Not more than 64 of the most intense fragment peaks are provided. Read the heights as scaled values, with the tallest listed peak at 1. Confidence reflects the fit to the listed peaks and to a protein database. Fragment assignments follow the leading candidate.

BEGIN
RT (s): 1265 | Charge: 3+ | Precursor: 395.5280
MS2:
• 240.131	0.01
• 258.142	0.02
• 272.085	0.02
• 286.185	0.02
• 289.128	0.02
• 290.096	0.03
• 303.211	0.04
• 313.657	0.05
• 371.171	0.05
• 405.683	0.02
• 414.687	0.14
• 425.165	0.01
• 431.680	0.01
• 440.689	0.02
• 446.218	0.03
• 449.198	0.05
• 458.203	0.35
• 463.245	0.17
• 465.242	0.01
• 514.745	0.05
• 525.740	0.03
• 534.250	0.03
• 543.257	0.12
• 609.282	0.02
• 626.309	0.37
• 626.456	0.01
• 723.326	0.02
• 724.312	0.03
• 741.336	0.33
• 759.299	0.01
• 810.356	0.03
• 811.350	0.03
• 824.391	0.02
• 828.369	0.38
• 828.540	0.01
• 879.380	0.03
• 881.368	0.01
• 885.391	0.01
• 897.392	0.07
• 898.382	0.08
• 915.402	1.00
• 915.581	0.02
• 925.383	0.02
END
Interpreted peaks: no assignments
Match: none found
Measured neutral mass: 1183.562 Da

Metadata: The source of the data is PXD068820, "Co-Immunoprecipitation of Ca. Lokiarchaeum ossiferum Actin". In terms of species, the sample is from Candidatus Lokiarchaeum ossiferum. Experimental condition: material: formaldehyde-crosslinked cell lysate; treatment: IgG beads (control); extract: immunoprecipitation, on-bead digest. Digestion enzyme: trypsin. MS/MS acquired on timsTOF HT.